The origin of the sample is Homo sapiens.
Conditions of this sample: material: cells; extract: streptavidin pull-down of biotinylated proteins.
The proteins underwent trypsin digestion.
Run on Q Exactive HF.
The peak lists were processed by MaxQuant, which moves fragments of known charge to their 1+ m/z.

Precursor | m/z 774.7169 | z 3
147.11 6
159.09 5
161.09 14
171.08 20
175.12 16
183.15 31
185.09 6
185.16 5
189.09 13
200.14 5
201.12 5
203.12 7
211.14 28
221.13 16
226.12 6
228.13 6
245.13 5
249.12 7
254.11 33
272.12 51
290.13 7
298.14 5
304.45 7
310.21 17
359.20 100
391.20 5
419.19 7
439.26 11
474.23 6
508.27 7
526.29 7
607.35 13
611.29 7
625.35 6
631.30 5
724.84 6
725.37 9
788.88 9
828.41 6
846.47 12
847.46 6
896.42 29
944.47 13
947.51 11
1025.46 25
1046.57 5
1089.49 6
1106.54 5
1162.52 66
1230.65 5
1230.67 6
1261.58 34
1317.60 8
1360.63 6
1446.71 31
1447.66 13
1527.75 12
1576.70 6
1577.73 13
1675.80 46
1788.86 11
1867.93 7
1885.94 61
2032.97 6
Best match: TSTFPIVESVVHEGDLHDPSR, 0.99
Modified residues: none
Intensity explained: 71%
Cleavages seen: 14 of 20
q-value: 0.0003
Protein: Protein AHNAK2 (AHNAK2, Q8IVF2)
Organism: Homo sapiens
Neutral mass: 2321.129 Da
Assigned peaks: y3+ at 359.20; y10+ at 1162.52; y17+ at 1885.94; b3-H2O+ at 272.12; y15+ at 1675.80; y11+ at 1261.58; int. PI-CO at 183.15; y8+ at 896.42; int. PI at 211.14; y9+ at 1025.46; b2-H2O+ at 171.08; int. PIV at 310.21; y1+ at 175.12; int. TF-CO at 221.13; a2+ at 161.09; b2+ at 189.09; b9-H2O+ at 944.47; int. PIVE at 439.26; y16+ at 1788.86; y14++ at 788.88; b3+ at 290.13; int. PIVES at 526.29; b4-H2O+ at 419.19; y17-H2O+ at 1867.93; int. TF at 249.12; y5+ at 611.29; int. PIVESV at 625.35; y4+ at 474.23; int. PS at 185.09; y2-NH3+ at 245.13; y11++ at 631.30